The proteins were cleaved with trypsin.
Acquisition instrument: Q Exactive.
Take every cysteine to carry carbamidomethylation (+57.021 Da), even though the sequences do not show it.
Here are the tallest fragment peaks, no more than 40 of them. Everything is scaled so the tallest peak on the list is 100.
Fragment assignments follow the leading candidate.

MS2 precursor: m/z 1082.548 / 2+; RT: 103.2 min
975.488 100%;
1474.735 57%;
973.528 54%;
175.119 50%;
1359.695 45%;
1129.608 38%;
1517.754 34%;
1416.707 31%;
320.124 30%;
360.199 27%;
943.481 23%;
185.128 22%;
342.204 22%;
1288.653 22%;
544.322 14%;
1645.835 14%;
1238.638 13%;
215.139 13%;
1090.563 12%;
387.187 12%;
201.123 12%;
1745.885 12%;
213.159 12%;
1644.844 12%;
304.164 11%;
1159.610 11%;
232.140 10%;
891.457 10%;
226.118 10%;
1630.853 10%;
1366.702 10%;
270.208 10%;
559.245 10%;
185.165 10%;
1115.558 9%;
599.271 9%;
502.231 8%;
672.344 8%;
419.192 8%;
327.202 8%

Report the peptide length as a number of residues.
It has 23 residues.

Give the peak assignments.
| m/z | ion |
|---|---|
| 175.119 | y1 |
| 232.140 | y2 |
| 360.199 | y4 |
| 544.322 | y6 |
| 973.528 | y11 |
| 1129.608 | y13 |
| 1359.695 | y15 |
| 1474.735 | y16 |
| 1644.844 | y18 |
| 1745.885 | y19 |
| 320.124 | b3 |
| 419.192 | b4 |
| 502.231 | b5-18 |
| 559.245 | b6-18 |
| 672.344 | b7-18 |
| 185.128 | internal AL |
| 201.123 | internal VT |
| 387.187 | internal TGID |
| 1645.835 | y18 isotope |

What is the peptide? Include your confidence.
DGFVTGIDTEGVGMAAVALGAGR 0.90
Probable second peptide in the scan: FLSDALTGAEAIPFLNAEER, charge 2, m/z 1082.55; its peaks: y2 304.164, y8 975.488, y10 1159.610, y11 1288.653, y13 1416.707, y14 1517.754, y15 1630.853